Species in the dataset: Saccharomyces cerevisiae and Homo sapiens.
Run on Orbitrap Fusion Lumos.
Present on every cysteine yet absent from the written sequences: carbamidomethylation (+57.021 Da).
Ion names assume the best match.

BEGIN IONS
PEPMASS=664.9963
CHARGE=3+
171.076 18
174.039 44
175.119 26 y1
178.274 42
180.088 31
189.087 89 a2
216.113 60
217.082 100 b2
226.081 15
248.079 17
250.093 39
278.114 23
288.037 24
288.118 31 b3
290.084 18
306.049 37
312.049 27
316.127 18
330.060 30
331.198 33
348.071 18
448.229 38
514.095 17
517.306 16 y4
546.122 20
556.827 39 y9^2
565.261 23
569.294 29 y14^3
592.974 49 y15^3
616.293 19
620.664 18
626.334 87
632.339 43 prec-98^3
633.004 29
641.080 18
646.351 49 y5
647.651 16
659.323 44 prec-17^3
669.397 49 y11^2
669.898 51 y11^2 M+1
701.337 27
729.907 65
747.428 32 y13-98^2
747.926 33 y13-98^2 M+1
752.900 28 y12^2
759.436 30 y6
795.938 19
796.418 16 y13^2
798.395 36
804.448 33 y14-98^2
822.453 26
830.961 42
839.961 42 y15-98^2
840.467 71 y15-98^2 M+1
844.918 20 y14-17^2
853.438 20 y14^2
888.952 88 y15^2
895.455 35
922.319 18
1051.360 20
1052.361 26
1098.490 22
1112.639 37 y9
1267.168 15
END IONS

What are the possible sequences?
SEANSS(ph)PKPQKLEVKDR
ID confidence: confident, 98%